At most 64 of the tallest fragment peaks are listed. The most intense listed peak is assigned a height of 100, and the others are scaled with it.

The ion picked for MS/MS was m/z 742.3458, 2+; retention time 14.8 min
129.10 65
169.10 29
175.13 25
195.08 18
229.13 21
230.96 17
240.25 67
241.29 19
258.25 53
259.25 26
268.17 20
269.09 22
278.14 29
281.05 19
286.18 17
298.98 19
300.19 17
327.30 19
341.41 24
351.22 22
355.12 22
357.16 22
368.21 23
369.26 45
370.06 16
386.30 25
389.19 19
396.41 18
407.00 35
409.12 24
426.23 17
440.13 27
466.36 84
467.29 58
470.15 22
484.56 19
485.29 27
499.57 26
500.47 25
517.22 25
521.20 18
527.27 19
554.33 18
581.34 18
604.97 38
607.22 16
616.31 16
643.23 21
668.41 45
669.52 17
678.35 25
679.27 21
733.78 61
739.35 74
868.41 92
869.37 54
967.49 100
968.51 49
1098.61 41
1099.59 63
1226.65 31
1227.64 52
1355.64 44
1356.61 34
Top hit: KEQMVEASDGYAR
Confidence: 0.99
PTMs: none | Chemical formula: C61H98N18O23S | Mass error: -0.2 ppm | Explained intensity: 53% | Backbone bonds with an ion: 10 of 12 | Protein match: Large ribosomal subunit protein bL9 (rplI, B8I4B5) | Protein's organism: Ruminiclostridium cellulolyticum | Precursor neutral mass: 1482.677 Da | Stretches of unproven order: G10-A12
Marked peaks:
129.10 65 n/a
169.10 29 n/a
175.13 25 y1
195.08 18 n/a
229.13 21 y2-NH3
230.96 17 n/a
240.25 67 b2-H2O
241.29 19 n/a
258.25 53 b2
259.25 26 n/a
268.17 20 n/a
269.09 22 n/a
278.14 29 n/a
281.05 19 n/a
286.18 17 n/a
298.98 19 n/a
300.19 17 n/a
327.30 19 n/a
341.41 24 n/a
351.22 22 n/a
355.12 22 n/a
357.16 22 n/a
368.21 23 b3-H2O
369.26 45 b3-NH3
370.06 16 b3-NH3 iso1
386.30 25 b3
389.19 19 n/a
396.41 18 n/a
407.00 35 n/a
409.12 24 n/a
426.23 17 n/a
440.13 27 n/a
466.36 84 y4
467.29 58 n/a
470.15 22 n/a
484.56 19 y9²⁺
485.29 27 n/a
499.57 26 n/a
500.47 25 n/a
517.22 25 b4
521.20 18 n/a
527.27 19 n/a
554.33 18 n/a
581.34 18 y5
604.97 38 n/a
607.22 16 n/a
616.31 16 b5
643.23 21 n/a
668.41 45 y6
669.52 17 y6 iso1
678.35 25 y12²⁺
679.27 21 n/a
733.78 61 p-H2O²⁺
739.35 74 y7
868.41 92 y8
869.37 54 y8 iso1
967.49 100 y9
968.51 49 y9 iso1
1098.61 41 y10
1099.59 63 n/a
1226.65 31 y11
1227.64 52 n/a
1355.64 44 y12
1356.61 34 y12 iso1

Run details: The sample: organism: Ruminiclostridium cellulolyticum + Desulfovibrio vulgaris + Methanospirillum hungatei + Methanosaeta concilii; strain: H10 + Hildenborough + JF-1 + GP6; material: cells (quad-culture cell pellet); medium: modified VM medium with 10 g/L cellulose. The sample was digested using trypsin. Instrument: LTQ Orbitrap Elite, HCD. Fragment tolerance: 0.5 m/z.